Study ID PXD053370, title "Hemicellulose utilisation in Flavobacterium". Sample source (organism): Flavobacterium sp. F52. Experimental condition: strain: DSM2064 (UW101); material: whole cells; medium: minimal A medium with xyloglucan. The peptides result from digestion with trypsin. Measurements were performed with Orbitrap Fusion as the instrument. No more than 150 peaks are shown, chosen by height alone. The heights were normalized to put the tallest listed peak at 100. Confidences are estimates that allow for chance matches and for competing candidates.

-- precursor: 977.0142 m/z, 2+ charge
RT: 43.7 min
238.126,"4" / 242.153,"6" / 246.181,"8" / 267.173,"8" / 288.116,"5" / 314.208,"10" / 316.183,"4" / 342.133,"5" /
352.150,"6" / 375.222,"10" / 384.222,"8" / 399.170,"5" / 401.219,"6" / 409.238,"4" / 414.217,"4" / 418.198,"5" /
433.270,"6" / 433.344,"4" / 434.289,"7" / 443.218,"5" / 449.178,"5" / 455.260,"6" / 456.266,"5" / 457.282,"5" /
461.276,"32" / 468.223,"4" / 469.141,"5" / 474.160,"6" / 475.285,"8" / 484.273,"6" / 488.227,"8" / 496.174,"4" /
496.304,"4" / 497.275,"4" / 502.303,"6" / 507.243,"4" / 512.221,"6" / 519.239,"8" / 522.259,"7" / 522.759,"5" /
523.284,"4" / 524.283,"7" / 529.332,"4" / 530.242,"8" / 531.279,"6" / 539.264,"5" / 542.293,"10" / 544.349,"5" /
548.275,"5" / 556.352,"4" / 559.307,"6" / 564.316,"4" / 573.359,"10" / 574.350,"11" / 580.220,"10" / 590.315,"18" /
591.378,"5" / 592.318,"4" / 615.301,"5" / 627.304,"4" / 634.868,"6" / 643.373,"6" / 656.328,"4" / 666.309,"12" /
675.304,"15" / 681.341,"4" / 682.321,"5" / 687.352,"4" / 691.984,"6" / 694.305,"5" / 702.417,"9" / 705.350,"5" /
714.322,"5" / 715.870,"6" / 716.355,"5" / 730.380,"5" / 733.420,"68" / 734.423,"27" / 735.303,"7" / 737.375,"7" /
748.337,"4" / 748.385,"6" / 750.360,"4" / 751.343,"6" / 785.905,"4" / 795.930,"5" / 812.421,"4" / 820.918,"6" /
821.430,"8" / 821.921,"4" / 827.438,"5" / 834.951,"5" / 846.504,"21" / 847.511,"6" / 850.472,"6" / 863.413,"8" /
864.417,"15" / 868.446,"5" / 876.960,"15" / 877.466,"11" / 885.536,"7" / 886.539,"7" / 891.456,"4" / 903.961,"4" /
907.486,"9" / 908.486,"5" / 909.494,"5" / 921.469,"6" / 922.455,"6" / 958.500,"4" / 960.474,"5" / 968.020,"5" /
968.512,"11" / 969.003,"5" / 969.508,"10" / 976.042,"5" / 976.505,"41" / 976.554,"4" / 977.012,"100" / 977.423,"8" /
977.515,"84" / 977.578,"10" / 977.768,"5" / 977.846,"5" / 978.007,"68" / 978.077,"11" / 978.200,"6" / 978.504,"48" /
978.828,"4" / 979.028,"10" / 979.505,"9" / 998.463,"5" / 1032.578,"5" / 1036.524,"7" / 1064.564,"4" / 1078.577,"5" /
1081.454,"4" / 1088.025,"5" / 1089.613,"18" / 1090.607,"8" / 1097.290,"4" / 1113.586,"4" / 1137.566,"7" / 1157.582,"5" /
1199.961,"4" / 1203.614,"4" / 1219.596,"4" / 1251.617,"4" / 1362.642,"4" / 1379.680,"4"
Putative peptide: TVLFIQNTEGLFSQLDK
P(correct): 0.99
Modified residues: none | Matched intensity: 29% | Backbone bonds with an ion: 12 of 16 | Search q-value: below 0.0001 | Order not shown by the fragments: T1-V2, S13-Q14, L15-K17
Fragment ions: 977.012 precursor^2+, 977.515 precursor^2+ isotope, 461.276 b4, 590.315 y5, 876.960 y15^2+, 877.466 y15^2+ isotope, 574.350 b5, 968.512 precursor-NH3^2+, 314.208 b3, 375.222 y3, 702.417 b6, 907.486 y8, 1036.524 y9, 737.375 y6, 1137.566 y10, 502.303 int. LFIQ, 850.472 y7, 868.446 y15-NH3^2+, 908.486 y8 isotope, 909.494 y8 2nd isotope, 968.020 precursor-H2O^2+, 288.116 int. TEG, 681.341 y12-H2O^2+, 556.352 b5-H2O, 1362.642 y12-NH3, 1251.617 y11, 1379.680 y12
Likely also present: IGETEYGIGWLPLGGYVK/2 at m/z 976.51, with 246.181 y2, 523.284 y5, 530.242 b5, 733.420 y7, 846.504 y8, 863.413 b8, 1032.578 y9, 1089.613 y10, 1219.596 b11